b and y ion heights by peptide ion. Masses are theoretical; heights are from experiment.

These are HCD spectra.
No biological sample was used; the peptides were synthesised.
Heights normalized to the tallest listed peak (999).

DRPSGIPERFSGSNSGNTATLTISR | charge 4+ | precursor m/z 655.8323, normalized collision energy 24
175.119|60 [y1]
262.151|82 [y2]
295.187|30 [y5^2]
345.711|63 [y6^2]
375.235|175 [y3]
381.229|17 [y7^2]
431.753|33 [y8^2]
476.283|570 [y4]
488.775|17 [y9^2]
504.765|34 [b9^2]
513.242|53 [b5]
529.922|45 [b15^3]
548.929|20 [b16^3]
578.299|27 [b10^2]
586.943|47 [b17^3]
589.367|395 [y5]
620.626|813 [b18^3]
621.815|65 [b11^2]
626.326|145 [b6]
644.305|115 [b19^3]
650.326|168 [b12^2]
677.987|123 [b20^3]
690.414|999 [y6]
693.842|91 [b13^2]
749.365|42 [b22^3]
750.863|258 [b14^2]
751.380|197 [y22^3]
761.452|415 [y7]
794.379|158 [b15^2]
822.890|343 [b16^2]
862.499|136 [y8]
879.911|394 [b17^2]
930.435|147 [b18^2]
965.954|131 [b19^2]
976.542|56 [y9]
1016.478|55 [b20^2]

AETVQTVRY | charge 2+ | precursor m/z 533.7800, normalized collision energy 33
182.081|234 [y1]
201.087|999 [b2]
302.135|365 [b3]
338.182|244 [y2]
401.203|18 [b4]
437.251|190 [y3]
538.298|770 [y4]

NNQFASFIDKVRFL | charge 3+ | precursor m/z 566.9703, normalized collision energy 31
132.102|344 [y1]
229.093|363 [b2]
279.170|112 [y2]
357.152|204 [b3]
435.271|222 [y3]
445.777|177 [y7^2]
519.311|221 [y8^2]
534.340|337 [y4]
562.827|432 [y9^2]
598.345|999 [y10^2]
662.435|241 [y5]
671.880|727 [y11^2]
735.909|142 [y12^2]
777.462|523 [y6]
792.930|81 [y13^2]
890.546|305 [y7]
1124.646|98 [y9]
1195.683|100 [y10]

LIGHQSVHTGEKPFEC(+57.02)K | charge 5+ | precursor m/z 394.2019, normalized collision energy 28
147.113|328 [y1]
307.143|532 [y2]
340.657|697 [y5^2]
497.737|425 [y8^2]
516.249|210 [y13^3]
548.261|730 [y9^2]
561.935|339 [y14^3]
580.942|999 [y15^3]
583.254|558 [y4]
680.307|960 [y5]

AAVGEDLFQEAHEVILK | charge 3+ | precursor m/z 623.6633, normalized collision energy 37
143.081|999 [b2]
147.113|802 [y1]
242.150|230 [b3]
260.197|917 [y2]
299.171|65 [b4]
373.281|353 [y3]
472.349|243 [y4]
533.798|74 [y9^2]
601.392|264 [y5]
607.332|369 [y10^2]
663.874|78 [y11^2]
721.388|168 [y12^2]
738.451|451 [y6]
785.909|71 [y13^2]
809.488|413 [y7]
814.420|314 [y14^2]
938.531|478 [y8]
1066.589|468 [y9]
1213.658|520 [y10]

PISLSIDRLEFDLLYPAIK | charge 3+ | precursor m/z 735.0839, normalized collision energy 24
147.113|38 [y1]
211.144|307 [b2]
260.197|19 [y2]
298.176|89 [b3]
411.260|38 [b4]
428.287|104 [y4]
441.756|20 [b8^2]
498.292|35 [b5]
498.298|35 [b9^2]
540.310|11 [y9^2]
562.819|76 [b10^2]
591.350|94 [y5]
636.353|30 [b11^2]
693.867|111 [b12^2]
704.434|83 [y6]
726.403|7 [b7]
739.424|21 [y12^2]
750.409|92 [b13^2]
796.938|47 [y13^2]
806.951|65 [b14^2]
817.518|54 [y7]
853.480|60 [y14^2]
888.483|33 [b15^2]
896.996|209 [y15^2]
932.545|35 [y8]
953.538|117 [y16^2]
972.527|19 [b17^2]
995.588|6 [b9]
997.054|999 [y17^2]
1029.069|7 [b18^2]
1053.596|114 [y18^2]
1079.614|40 [y9]
1124.631|19 [b10]

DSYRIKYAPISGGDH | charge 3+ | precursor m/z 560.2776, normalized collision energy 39
156.077|925 [y1]
203.066|55 [b2]
236.593|3 [y5^2]
261.619|7 [b4^2]
271.104|187 [y2]
328.125|135 [y3]
341.661|177 [y7^2]
366.130|13 [b3]
377.180|7 [y8^2]
382.208|11 [b6^2]
385.147|300 [y4]
463.740|82 [b7^2]
472.179|999 [y5]
499.259|83 [b8^2]
522.231|268 [b4]
547.785|12 [b9^2]
585.263|237 [y6]
635.315|71 [b5]
682.315|201 [y7]
753.353|30 [y8]
763.410|197 [b6]
916.416|4 [y9]
926.473|59 [b7]
997.510|75 [b8]

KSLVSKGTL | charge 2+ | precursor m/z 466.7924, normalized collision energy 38
132.102|115 [y1]
216.134|999 [b2]
233.150|128 [y2]
290.171|18 [y3]
329.218|46 [b3]
350.721|9 [b7^2]
359.229|7 [y7^2]
401.245|44 [b8^2]
418.266|383 [y4]
428.287|84 [b4]
505.298|514 [y5]
515.319|71 [b5]
604.366|209 [y6]
643.414|38 [b6]
700.435|37 [b7]
717.451|102 [y7]
801.483|11 [b8]
804.483|141 [y8]

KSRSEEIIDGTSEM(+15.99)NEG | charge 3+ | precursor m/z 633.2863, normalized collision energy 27
205.082|100 [y2]
319.125|89 [y3]
415.722|465 [b7^2]
459.267|78 [b4]
472.264|389 [b8^2]
529.777|280 [b9^2]
558.288|126 [b10^2]
588.310|99 [b5]
608.812|265 [b11^2]
652.328|189 [b12^2]
716.849|626 [b13^2]
717.353|476 [b6]
790.367|999 [b14^2]
830.437|191 [b7]
847.388|528 [b15^2]

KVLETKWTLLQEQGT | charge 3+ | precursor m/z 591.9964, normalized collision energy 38
120.066|999 [y1]
177.087|406 [y2]
228.171|179 [b2]
341.255|228 [b3]
470.297|127 [b4]
493.787|107 [b8^2]
550.329|141 [b9^2]
571.345|183 [b5]
606.871|66 [b10^2]
699.440|120 [b6]
986.567|116 [b8]
1212.735|92 [b10]

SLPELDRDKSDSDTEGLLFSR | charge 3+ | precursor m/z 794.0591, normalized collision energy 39
175.119|321 [y1]
201.123|184 [b2]
262.151|137 [y2]
409.219|275 [y3]
522.303|347 [y4]
635.388|160 [y5]
692.409|999 [y6]
727.860|16 [y13^2]
821.452|319 [y7]
863.424|232 [y15^2]
920.937|54 [y16^2]
922.499|652 [y8]
977.479|203 [y17^2]
1037.526|129 [y9]
1042.000|102 [y18^2]
1090.527|618 [y19^2]
1124.558|387 [y10]
1239.585|120 [y11]
1326.617|118 [y12]
1454.712|72 [y13]
1569.739|32 [y14]

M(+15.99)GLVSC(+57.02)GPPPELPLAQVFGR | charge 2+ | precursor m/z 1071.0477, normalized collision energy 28
175.119|156 [y1]
205.064|155 [b2]
232.140|207 [y2]
318.148|551 [b3]
379.209|254 [y3]
417.217|287 [b4]
478.277|152 [y4]
504.249|129 [b5]
606.336|158 [y5]
662.375|41 [y12^2]
664.279|106 [b6]
677.373|148 [y6]
710.901|737 [y13^2]
721.301|272 [b7]
739.412|176 [y14^2]
818.354|112 [b8]
819.427|51 [y15^2]
862.943|178 [y16^2]
887.510|999 [y8]
912.477|134 [y17^2]
969.019|55 [y18^2]
1000.594|234 [y9]
1226.689|223 [y11]
1254.586|269 [b12]
1323.742|421 [y12]
1420.795|804 [y13]
1464.723|52 [b14]
1477.816|575 [y14]
1637.847|150 [y15]
1724.879|238 [y16]

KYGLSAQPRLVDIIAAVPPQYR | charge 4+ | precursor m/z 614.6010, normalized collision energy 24
175.119|14 [y1]
282.150|14 [y4^2]
330.677|390 [y5^2]
380.211|22 [y6^2]
518.972|81 [b14^3]
542.651|109 [b15^3]
563.294|84 [y4]
566.330|26 [b16^3]
660.346|999 [y5]
664.870|126 [b12^2]
665.378|73 [y18^3]
721.412|501 [b13^2]
748.399|9 [b7]
759.415|57 [y6]
777.954|394 [b14^2]
813.472|402 [b15^2]
830.452|49 [y7]
848.991|734 [b16^2]
898.525|112 [b17^2]
901.489|48 [y8]

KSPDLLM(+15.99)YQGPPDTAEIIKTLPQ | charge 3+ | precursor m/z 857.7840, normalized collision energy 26
147.076|387 [y1]
216.134|70 [b2]
244.129|999 [y2]
357.213|47 [y3]
428.214|67 [b4]
482.744|24 [b8^2]
541.298|68 [b5]
575.284|94 [b10^2]
586.356|158 [y5]
623.810|64 [b11^2]
654.382|92 [b6]
672.337|41 [b12^2]
699.440|218 [y6]
711.896|370 [y13^2]
729.850|48 [b13^2]
740.406|96 [y14^2]
780.374|68 [b14^2]
801.417|124 [b7]
812.524|93 [y7]
815.893|53 [b15^2]
880.414|154 [b16^2]
936.956|62 [b17^2]
941.567|124 [y8]
964.481|81 [b8]
993.498|41 [b18^2]
1012.604|61 [y9]
1092.539|185 [b9]
1108.069|111 [b20^2]
1149.561|233 [b10]
1164.611|178 [b21^2]
1325.731|69 [y12]